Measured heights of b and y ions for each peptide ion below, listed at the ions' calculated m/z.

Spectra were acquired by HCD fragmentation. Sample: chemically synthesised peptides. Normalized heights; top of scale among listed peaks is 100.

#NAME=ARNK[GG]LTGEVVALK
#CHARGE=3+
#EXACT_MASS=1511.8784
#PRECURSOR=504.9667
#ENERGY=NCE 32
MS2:
147.113=34.0 "y1"
228.146=6.0 "b2"
260.197=26.0 "y2"
292.667=29.0 "b4++"
331.234=46.0 "y3"
342.188=9.0 "b3"
349.209=15.0 "b5++"
399.733=20.0 "b6++"
408.745=3.0 "y8++"
428.243=8.0 "b7++"
430.302=37.0 "y4"
492.765=7.0 "b8++"
529.371=31.0 "y5"
542.299=6.0 "b9++"
584.326=49.0 "b4"
658.413=19.0 "y6"
697.410=30.0 "b5"
715.435=100.0 "y7"
798.458=12.0 "b6"
816.483=95.0 "y8"
929.567=9.0 "y9"
984.522=7.0 "b8"
1083.591=2.0 "b9"

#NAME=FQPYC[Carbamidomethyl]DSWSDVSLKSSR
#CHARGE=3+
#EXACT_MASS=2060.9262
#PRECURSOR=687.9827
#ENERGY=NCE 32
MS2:
175.119=29.8 "y1"
262.151=6.4 "y2"
276.134=74.5 "b2"
339.201=8.5 "y6++"
349.183=31.9 "y3"
388.735=12.8 "y7++"
477.278=36.2 "y4"
489.764=10.6 "y9++"
582.804=10.6 "y10++"
590.362=10.6 "y5"
626.320=14.9 "y11++"
677.394=70.2 "y6"
683.833=25.5 "y12++"
763.849=63.8 "y13++"
776.462=48.9 "y7"
845.380=44.7 "y14++"
891.489=29.8 "y8"
893.907=100.0 "y15++"
978.521=91.5 "y9"
1164.601=38.3 "y10"
1251.633=31.9 "y11"
1366.660=42.6 "y12"
1526.690=27.7 "y13"
1689.754=8.5 "y14"

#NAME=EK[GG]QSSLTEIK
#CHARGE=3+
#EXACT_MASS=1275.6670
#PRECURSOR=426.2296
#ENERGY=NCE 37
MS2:
147.113=72.0 "y1"
260.197=100.0 "y2"
372.188=13.0 "b2"
389.239=15.0 "y3"
490.287=98.0 "y4"
500.246=20.0 "b3"
587.278=3.0 "b4"
603.371=31.0 "y5"
674.310=5.0 "b5"
690.403=13.0 "y6"
777.435=9.0 "y7"
905.494=2.0 "y8"

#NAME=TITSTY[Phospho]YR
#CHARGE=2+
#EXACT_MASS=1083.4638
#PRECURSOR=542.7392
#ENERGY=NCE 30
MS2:
175.119=4.0 "y1"
215.139=21.0 "b2"
316.187=3.0 "b3"
338.182=2.0 "y2"
385.149=1.0 "y5++"
435.673=1.0 "y6++"
581.212=5.0 "y3"
682.260=13.0 "y4"
769.292=25.0 "y5"
870.339=100.0 "y6"

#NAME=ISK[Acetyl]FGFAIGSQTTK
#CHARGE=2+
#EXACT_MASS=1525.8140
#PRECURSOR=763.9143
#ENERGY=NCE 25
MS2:
147.113=3.0 "y1"
201.123=4.0 "b2"
248.160=5.0 "y2"
349.208=8.0 "y3"
371.229=30.0 "b3"
477.267=5.0 "y4"
518.297=20.0 "b4"
564.299=11.0 "y5"
575.319=6.0 "b5"
578.803=1.0 "y11++"
621.320=78.0 "y6"
663.856=55.0 "y12++"
707.372=25.0 "y13++"
722.387=8.0 "b6"
734.404=40.0 "y7"
793.424=15.0 "b7"
805.441=52.0 "y8"
906.508=12.0 "b8"
952.510=24.0 "y9"
963.530=2.0 "b9"
1009.531=100.0 "y10"
1050.562=1.0 "b10"
1156.600=84.0 "y11"
1178.620=2.0 "b11"
1326.705=6.0 "y12"
1413.737=4.0 "y13"

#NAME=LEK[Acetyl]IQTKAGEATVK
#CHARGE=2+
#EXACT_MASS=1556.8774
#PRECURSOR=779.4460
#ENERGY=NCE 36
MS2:
147.113=25.0 "y1"
243.134=6.0 "b2"
246.181=10.0 "y2"
347.229=5.0 "y3"
413.239=100.0 "b3"
418.266=14.0 "y4"
526.324=5.0 "b4"
604.330=9.0 "y6"
658.383=14.0 "y12++"
675.367=17.0 "y7"
803.462=20.0 "y8"
904.510=25.0 "y9"
1032.568=29.0 "y10"
1145.652=19.0 "y11"

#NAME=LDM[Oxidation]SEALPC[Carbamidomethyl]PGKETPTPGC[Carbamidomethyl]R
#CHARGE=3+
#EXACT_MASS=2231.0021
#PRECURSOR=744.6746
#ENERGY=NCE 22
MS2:
175.119=2.0 "y1"
229.118=4.0 "b2"
344.166=6.0 "y6++"
376.154=9.0 "b3"
394.690=3.0 "y7++"
463.186=2.0 "b4"
489.224=4.0 "y4"
592.228=8.0 "b5"
600.296=17.0 "y11++"
658.305=2.0 "b12++"
663.265=10.0 "b6"
680.311=5.0 "y12++"
687.324=30.0 "y6"
722.826=5.0 "b13++"
728.837=100.0 "y13++"
773.350=14.0 "b14++"
776.349=20.0 "b7"
785.379=30.0 "y14++"
788.372=5.0 "y7"
820.898=41.0 "y15++"
885.419=16.0 "y16++"
917.415=4.0 "y8"
928.935=37.0 "y17++"
1002.453=13.0 "y18++"
1033.433=4.0 "b9"
1059.966=7.0 "y19++"
1199.584=2.0 "y11"
1545.692=2.0 "b14"

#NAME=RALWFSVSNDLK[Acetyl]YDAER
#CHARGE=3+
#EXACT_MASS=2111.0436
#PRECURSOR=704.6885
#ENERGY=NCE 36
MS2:
175.119=36.0 "y1"
304.162=4.0 "y2"
341.230=17.0 "b3"
375.199=60.0 "y3"
490.226=32.0 "y4"
527.309=30.0 "b4"
653.289=87.0 "y5"
674.377=23.0 "b5"
761.409=38.0 "b6"
823.394=100.0 "y6"
860.478=26.0 "b7"
936.479=33.0 "y7"
1051.505=22.0 "y8"
1165.548=22.0 "y9"
1176.580=50.0 "b10"
1252.580=16.0 "y10"
1289.664=22.0 "b11"
1438.681=5.0 "y12"
1737.859=5.0 "b14"

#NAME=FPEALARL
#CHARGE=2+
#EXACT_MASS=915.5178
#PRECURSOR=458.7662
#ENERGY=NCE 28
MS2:
132.102=2.0 "y1"
245.128=7.0 "b2"
288.203=1.0 "y2"
359.240=6.0 "y3"
374.171=3.0 "b3"
385.232=100.0 "y7++"
393.219=1.0 "b7++"
445.208=1.0 "b4"
472.324=8.0 "y4"
543.361=30.0 "y5"
672.404=43.0 "y6"
769.457=20.0 "y7"

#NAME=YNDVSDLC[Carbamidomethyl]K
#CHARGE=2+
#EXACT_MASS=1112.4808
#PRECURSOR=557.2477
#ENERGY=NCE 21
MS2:
147.113=8.0 "y1"
278.114=58.0 "b2"
307.143=9.0 "y2"
393.140=42.0 "b3"
420.228=9.0 "y3"
475.716=5.0 "y8++"
492.209=17.0 "b4"
535.254=14.0 "y4"
579.241=2.0 "b5"
622.286=100.0 "y5"
694.268=3.0 "b6"
721.355=32.0 "y6"
807.352=1.0 "b7"
836.382=99.0 "y7"
950.425=29.0 "y8"
967.383=2.0 "b8"